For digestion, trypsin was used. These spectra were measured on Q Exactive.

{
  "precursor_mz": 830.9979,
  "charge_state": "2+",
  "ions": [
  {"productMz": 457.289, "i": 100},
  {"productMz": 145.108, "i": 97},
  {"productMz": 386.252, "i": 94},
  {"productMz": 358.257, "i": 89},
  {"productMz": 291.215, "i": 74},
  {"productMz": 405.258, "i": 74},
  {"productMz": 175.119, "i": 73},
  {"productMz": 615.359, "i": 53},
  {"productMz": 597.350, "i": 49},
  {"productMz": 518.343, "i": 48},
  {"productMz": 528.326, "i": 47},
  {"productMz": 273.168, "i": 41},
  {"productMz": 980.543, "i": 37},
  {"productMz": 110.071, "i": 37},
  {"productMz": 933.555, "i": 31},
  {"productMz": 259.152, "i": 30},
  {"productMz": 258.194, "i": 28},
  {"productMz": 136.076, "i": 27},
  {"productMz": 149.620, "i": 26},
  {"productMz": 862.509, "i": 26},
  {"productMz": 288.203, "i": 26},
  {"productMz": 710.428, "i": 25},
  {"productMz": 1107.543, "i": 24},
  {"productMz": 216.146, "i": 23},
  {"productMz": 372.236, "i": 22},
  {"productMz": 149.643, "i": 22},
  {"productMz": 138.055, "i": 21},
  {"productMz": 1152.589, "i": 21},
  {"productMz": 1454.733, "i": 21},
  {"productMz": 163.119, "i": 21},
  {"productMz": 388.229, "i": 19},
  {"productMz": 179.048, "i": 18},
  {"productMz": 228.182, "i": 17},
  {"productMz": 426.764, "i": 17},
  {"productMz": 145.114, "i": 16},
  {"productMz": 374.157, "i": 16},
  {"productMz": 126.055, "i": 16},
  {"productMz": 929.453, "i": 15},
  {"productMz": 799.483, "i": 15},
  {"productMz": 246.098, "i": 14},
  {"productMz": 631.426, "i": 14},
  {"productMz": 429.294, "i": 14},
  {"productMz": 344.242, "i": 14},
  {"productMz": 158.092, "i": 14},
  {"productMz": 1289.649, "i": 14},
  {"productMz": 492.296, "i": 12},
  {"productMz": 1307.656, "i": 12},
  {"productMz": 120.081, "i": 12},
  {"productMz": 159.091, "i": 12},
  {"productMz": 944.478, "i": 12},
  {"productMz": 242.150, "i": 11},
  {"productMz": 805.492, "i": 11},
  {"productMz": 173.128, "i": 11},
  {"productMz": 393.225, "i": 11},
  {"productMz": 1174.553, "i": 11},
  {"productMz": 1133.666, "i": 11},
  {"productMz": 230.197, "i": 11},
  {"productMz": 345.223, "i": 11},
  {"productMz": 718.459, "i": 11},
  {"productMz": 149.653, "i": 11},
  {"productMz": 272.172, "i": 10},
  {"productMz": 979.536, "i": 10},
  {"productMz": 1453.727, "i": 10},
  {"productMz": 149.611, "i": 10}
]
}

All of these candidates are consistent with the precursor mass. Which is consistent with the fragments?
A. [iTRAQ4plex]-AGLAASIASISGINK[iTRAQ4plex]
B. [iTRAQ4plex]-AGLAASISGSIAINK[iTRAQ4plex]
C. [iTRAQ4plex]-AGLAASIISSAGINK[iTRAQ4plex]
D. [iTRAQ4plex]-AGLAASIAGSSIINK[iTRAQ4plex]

D, [iTRAQ4plex]-AGLAASIAGSSIINK[iTRAQ4plex]. How many b and y ions match? 13 for A, 11 for B, 11 for C and 16 for D.

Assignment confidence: very high
Peak labels: 145.108 -> whole tag, 216.146 -> b1, 242.150 -> internal GLA, 273.168 -> b2, 291.215 -> y1, 358.257 -> a3, 386.252 -> b3, 388.229 -> y2-NH3, 405.258 -> y2, 429.294 -> a4, 457.289 -> b4, 518.343 -> y3, 528.326 -> b5, 597.350 -> b6-H2O, 615.359 -> b6, 631.426 -> y4, 710.428 -> b7-H2O, 718.459 -> y5, 799.483 -> b8, 805.492 -> y6, 862.509 -> y7, 933.555 -> y8, 1133.666 -> y10